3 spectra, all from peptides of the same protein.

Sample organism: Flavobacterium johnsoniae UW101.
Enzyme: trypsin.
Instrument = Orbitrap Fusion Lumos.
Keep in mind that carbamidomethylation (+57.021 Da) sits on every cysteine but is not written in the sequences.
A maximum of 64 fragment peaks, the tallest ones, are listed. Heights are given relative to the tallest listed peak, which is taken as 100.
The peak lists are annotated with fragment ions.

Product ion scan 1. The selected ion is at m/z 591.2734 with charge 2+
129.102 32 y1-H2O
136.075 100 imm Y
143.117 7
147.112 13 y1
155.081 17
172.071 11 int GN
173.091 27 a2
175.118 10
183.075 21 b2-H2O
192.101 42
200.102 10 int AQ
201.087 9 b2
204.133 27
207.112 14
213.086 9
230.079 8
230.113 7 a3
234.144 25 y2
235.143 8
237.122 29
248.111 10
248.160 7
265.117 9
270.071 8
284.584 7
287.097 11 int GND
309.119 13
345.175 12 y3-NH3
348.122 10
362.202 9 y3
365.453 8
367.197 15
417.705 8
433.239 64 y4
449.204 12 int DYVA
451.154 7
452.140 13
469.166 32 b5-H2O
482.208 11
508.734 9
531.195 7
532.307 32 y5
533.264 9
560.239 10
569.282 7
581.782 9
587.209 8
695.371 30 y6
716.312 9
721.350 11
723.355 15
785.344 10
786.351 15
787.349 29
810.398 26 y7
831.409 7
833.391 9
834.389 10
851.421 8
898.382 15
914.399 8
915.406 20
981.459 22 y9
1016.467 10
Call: EAGNDYVAQSK
Estimated confidence: confident

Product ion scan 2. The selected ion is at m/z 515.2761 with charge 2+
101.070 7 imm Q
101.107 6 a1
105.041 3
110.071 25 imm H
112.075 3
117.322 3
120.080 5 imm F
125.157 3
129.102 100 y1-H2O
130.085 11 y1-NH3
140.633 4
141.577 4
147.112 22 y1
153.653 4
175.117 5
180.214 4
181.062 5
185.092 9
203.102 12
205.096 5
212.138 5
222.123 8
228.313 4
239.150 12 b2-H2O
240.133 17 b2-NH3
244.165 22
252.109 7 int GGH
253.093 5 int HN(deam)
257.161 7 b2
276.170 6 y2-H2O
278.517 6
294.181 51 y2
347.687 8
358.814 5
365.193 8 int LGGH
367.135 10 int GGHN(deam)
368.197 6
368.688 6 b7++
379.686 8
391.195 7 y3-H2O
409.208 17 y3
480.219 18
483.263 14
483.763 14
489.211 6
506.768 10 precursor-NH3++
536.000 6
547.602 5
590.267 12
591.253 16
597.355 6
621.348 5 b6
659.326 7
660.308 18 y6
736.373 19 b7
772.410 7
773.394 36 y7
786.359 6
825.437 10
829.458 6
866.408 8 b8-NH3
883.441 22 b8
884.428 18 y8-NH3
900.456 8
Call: KQLGGHN(deam)FK
Estimated confidence: confident

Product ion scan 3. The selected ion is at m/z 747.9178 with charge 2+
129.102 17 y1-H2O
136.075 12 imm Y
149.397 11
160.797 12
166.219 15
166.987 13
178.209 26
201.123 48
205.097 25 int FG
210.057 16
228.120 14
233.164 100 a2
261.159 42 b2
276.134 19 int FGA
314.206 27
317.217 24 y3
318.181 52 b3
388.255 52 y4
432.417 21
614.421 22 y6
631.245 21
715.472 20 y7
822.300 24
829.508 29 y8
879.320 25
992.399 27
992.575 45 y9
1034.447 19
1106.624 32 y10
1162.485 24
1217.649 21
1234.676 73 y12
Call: IFGANYNTLLAGIK
Estimated confidence: confident

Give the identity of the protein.
SusC-like TonB-dependent receptor (Fjoh_4814, A5FAF5).

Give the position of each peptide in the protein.
IFGANYNTLLAGIK (277-290), EAGNDYVAQSK (527-537), KQLGGHNFK (553-561).

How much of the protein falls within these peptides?
They cover 34 of 1095 residues (3%).